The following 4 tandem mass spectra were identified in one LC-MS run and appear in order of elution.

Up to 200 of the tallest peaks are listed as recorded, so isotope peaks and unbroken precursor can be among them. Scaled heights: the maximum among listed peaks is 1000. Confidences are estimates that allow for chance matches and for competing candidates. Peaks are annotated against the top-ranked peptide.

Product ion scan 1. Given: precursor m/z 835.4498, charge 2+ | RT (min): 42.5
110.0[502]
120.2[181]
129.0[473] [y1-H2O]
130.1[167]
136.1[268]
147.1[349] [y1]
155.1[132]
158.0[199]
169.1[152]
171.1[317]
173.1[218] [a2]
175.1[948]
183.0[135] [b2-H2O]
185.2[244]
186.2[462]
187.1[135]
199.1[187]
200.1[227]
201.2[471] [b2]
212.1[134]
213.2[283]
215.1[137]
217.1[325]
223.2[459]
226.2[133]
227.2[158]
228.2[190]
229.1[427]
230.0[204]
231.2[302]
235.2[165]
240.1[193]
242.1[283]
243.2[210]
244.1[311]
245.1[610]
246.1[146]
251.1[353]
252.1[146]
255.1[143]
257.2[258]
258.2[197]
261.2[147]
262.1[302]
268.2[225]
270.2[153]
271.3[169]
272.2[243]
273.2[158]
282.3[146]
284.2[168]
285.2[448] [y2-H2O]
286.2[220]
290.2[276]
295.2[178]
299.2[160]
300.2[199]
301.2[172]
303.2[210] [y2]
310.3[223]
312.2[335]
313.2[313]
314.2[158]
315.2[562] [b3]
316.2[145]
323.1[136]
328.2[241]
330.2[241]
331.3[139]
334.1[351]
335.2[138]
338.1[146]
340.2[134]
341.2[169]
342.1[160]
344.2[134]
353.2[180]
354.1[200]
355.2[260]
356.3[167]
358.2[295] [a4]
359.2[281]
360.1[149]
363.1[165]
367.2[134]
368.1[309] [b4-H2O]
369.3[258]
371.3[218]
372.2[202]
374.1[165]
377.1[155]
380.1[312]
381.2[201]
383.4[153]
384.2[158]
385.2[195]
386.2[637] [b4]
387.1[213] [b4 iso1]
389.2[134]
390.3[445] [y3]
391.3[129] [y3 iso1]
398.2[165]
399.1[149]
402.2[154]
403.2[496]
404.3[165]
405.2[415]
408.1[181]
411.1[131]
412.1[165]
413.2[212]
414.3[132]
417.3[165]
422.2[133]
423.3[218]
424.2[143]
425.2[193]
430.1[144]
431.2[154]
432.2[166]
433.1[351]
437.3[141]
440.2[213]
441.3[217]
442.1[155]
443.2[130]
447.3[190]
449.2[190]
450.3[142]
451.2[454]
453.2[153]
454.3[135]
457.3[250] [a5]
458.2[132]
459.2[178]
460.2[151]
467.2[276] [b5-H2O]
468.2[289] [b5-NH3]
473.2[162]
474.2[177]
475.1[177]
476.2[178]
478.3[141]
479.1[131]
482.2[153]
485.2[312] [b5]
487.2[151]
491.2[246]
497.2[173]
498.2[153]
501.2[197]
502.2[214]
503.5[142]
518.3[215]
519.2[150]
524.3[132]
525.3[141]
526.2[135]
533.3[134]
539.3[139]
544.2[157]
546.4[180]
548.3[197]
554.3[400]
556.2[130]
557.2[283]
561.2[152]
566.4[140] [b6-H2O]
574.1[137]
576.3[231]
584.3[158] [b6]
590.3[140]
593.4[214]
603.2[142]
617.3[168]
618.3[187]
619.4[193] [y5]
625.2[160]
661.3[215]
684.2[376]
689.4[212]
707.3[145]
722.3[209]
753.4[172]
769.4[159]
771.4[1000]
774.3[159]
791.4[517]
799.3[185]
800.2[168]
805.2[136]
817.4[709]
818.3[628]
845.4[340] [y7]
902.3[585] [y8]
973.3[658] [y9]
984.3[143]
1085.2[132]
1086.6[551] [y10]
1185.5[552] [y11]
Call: SLNAVVIAGPENDSRK 99%
Mass error: +3.3 ppm
Share of listed intensity explained: 20%
Protein match: Putative virion structural protein 21 (SPN3US_0203, G5DEU6)
Taxon: Salmonella phage
Order not shown by the fragments: S1-L2, P10-E11, N12-D13

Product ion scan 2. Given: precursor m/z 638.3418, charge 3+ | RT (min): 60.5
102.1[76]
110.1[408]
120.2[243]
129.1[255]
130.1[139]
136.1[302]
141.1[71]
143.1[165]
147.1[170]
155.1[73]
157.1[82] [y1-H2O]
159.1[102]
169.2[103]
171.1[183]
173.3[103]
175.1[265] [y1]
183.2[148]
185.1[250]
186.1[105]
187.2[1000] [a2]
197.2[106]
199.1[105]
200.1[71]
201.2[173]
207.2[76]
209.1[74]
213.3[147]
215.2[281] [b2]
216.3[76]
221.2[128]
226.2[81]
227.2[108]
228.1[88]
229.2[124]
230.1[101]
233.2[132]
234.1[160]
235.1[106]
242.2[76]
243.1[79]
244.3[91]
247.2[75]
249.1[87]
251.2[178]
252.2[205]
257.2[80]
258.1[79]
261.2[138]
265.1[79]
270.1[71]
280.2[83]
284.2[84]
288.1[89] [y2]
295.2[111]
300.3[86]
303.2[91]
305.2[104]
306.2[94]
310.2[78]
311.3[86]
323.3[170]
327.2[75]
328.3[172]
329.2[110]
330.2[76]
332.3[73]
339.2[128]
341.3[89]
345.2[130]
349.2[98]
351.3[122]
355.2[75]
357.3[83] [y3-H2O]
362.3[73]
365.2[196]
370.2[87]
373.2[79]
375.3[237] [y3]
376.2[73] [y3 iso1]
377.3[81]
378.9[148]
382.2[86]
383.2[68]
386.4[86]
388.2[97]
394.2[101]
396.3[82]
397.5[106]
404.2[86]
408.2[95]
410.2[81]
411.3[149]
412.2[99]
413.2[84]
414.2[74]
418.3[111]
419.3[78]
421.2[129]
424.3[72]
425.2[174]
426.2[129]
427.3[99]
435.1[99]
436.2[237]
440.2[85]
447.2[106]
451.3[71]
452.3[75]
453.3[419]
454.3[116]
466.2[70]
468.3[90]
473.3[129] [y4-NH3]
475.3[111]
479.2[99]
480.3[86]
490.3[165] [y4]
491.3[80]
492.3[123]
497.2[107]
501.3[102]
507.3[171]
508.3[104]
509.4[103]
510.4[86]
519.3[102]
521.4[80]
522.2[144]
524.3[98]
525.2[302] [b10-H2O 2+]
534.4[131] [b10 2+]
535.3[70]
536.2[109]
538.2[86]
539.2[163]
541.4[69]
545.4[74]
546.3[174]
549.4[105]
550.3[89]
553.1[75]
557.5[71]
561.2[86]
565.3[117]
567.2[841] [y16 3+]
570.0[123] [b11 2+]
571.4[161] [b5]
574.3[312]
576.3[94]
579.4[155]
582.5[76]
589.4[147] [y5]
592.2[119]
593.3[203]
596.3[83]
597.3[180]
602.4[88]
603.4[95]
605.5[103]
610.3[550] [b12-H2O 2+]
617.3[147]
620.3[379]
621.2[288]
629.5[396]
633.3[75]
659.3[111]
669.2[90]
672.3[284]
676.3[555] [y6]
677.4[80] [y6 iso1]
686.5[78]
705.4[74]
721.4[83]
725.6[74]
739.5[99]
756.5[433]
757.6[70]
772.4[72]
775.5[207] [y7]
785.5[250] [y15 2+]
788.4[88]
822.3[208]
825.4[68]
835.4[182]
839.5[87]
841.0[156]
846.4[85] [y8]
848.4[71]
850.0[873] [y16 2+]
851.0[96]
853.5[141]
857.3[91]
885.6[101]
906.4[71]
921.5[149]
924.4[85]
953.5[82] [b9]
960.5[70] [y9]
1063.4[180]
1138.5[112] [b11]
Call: TIEARPGLDNAVSVDSIR 99%
Mass error: +1.1 ppm
Share of listed intensity explained: 25%
Protein match: Putative SMC domain-containing protein (SPN3US_0186, G5DES9)
Taxon: Salmonella phage
Order not shown by the fragments: T1-I2, A4-R5, P6-D9

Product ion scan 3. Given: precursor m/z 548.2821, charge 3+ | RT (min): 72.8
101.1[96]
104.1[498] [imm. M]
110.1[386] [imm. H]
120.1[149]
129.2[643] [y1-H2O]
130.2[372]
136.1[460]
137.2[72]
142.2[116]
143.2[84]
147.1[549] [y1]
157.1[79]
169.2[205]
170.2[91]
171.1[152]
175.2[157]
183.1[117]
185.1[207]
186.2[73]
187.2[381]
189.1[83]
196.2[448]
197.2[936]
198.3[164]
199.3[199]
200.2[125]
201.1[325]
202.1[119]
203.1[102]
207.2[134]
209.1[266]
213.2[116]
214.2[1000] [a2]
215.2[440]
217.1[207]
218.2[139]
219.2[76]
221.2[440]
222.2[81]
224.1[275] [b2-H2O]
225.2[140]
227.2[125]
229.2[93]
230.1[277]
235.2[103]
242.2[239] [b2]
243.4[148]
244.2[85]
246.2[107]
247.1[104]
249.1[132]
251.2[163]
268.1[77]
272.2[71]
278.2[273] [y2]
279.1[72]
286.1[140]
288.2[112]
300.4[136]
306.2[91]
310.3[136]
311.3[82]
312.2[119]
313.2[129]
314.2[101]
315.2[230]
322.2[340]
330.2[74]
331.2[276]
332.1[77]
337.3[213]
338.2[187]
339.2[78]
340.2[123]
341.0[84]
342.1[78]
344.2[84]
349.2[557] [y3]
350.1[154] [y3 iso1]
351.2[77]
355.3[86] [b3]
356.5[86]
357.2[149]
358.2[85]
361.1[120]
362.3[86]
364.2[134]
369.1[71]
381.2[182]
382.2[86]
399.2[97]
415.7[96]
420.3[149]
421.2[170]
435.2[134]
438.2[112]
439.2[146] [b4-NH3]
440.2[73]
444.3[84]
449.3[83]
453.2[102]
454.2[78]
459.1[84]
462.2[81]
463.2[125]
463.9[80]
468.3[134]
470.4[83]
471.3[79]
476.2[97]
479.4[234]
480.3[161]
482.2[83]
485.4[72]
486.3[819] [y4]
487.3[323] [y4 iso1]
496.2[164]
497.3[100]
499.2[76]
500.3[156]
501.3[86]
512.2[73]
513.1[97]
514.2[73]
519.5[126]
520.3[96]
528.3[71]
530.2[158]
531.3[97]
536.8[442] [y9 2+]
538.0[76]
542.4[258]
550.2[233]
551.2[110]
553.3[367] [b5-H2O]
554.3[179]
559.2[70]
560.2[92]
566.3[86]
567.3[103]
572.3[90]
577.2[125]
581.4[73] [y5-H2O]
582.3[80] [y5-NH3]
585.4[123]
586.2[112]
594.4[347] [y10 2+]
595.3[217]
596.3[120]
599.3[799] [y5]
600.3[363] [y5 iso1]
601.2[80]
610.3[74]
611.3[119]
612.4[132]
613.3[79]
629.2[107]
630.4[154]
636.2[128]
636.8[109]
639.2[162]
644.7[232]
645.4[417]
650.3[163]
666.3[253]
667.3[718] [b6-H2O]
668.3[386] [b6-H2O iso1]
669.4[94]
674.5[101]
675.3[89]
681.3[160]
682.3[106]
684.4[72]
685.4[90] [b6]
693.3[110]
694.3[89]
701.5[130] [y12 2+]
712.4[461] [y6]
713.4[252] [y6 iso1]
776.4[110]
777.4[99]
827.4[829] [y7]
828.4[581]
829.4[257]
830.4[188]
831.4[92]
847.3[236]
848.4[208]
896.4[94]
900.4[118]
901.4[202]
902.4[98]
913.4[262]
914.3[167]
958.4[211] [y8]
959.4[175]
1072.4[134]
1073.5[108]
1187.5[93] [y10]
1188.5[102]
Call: QILTDNMDILHAMK 99%
Mass error: +1.6 ppm
Share of listed intensity explained: 32%
Order not shown by the fragments: Q1-I2

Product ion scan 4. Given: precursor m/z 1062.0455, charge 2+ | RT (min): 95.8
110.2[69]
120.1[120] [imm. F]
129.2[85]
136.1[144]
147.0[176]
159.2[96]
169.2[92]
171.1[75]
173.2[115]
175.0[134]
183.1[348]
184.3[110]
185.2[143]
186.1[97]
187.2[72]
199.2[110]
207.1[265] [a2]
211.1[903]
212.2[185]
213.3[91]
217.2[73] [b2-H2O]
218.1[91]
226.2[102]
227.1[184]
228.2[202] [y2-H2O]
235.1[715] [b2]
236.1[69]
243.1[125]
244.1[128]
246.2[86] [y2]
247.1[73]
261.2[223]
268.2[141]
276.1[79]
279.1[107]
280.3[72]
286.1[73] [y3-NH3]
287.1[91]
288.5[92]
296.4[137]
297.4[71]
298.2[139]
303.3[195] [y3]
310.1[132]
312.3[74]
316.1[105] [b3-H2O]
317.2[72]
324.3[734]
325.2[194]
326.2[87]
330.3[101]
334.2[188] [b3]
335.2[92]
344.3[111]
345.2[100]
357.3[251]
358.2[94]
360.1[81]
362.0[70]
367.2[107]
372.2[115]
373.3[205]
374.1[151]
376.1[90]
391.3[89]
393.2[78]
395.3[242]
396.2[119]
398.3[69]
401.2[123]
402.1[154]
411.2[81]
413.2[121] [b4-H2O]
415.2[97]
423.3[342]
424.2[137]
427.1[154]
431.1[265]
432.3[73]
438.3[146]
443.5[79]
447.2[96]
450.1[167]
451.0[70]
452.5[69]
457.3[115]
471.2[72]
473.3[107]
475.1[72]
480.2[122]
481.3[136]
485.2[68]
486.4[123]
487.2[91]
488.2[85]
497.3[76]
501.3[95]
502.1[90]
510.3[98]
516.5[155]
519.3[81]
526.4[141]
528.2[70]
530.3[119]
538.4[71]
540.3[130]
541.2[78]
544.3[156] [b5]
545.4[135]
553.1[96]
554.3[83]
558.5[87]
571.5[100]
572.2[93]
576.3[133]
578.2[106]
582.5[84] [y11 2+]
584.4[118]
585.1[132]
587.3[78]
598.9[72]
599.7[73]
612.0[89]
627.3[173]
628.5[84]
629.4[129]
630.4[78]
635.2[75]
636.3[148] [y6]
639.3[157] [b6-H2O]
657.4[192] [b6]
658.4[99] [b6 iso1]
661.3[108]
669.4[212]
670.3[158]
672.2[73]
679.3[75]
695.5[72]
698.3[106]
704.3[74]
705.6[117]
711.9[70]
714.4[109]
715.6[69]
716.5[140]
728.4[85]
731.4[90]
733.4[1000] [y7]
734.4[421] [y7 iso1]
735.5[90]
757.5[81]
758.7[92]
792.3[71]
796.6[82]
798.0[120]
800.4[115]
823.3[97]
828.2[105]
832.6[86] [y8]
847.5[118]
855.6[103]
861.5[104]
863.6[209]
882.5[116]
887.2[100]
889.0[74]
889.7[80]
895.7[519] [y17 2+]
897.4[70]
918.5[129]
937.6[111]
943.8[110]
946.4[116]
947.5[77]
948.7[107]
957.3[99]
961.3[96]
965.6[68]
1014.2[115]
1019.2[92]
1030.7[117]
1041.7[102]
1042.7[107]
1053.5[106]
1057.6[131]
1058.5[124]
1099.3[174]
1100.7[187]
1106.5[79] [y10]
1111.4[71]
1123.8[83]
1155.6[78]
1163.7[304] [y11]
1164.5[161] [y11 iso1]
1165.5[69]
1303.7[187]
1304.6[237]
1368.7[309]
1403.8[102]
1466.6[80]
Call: SFVPLIVGFGC[Carbamidomethyl]NVPSVM[Oxidation]GAR 99%
Mass error: +2.9 ppm
Share of listed intensity explained: 21%
Order not shown by the fragments: S1-F2, P4-L5, V7-F9, C11-N12, S15-M17, A19-R20

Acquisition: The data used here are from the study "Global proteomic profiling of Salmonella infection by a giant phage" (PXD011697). Sample species: Salmonella phage SPN3US. Recorded for this sample: material: cells; medium: M9CA medium with glucose. The proteins underwent trypsin digestion. MS instrument: Orbitrap Fusion Lumos. Fragments were measured at unit resolution, so match them within 0.5 m/z.